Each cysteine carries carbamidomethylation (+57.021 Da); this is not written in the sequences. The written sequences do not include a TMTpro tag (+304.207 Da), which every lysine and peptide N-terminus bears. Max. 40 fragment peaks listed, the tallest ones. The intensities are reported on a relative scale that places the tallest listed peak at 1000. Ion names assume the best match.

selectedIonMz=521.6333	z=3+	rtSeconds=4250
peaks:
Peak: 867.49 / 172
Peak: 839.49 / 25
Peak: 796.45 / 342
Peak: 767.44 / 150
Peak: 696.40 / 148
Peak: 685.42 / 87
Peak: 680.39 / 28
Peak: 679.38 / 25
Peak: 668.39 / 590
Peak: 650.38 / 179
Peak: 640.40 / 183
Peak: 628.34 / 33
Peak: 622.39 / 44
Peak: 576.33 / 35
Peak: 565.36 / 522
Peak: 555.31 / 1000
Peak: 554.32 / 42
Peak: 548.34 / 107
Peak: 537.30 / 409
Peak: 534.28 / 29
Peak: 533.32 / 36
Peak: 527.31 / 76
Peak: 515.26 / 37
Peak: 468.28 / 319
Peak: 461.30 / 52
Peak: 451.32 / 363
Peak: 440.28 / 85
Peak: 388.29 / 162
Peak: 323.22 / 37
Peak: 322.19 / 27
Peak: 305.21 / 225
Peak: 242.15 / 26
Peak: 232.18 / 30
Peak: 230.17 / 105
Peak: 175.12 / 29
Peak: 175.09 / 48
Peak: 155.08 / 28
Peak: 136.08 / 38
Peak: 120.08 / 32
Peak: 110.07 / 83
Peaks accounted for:
b2 555.31
b3 668.39
y2 565.36
b2-H2O 537.30
y1 451.32
b4 796.45
b1 468.28
tag ion 305.21
a3 640.40
b3-H2O 650.38
b5 867.49
y4 767.44
y3 696.40
y2-NH3 548.34
a1 440.28
a2 527.31
immonium Y 136.08
LQ internal 242.15
a5 839.49
y3-NH3 679.38
Likeliest peptide: YSLQAMNK
Confidence: confident
Modifications: only the fixed ones; Chemical formula: C57[13C]14H117N13[15N]4O19S; Calculated mass: 1561.8783 Da; Precursor mass error: -0.2 ppm; Share of listed intensity explained: 83%; Bond coverage: 7 of 7; Order taken from the database: none

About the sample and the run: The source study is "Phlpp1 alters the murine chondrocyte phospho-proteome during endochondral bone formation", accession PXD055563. The material is from Mus musculus. Conditions of this sample: material: chondrocytes; extract: total protein (unenriched); fraction: 03. Peptides were produced with trypsin as the protease. The data come from Orbitrap Fusion Lumos.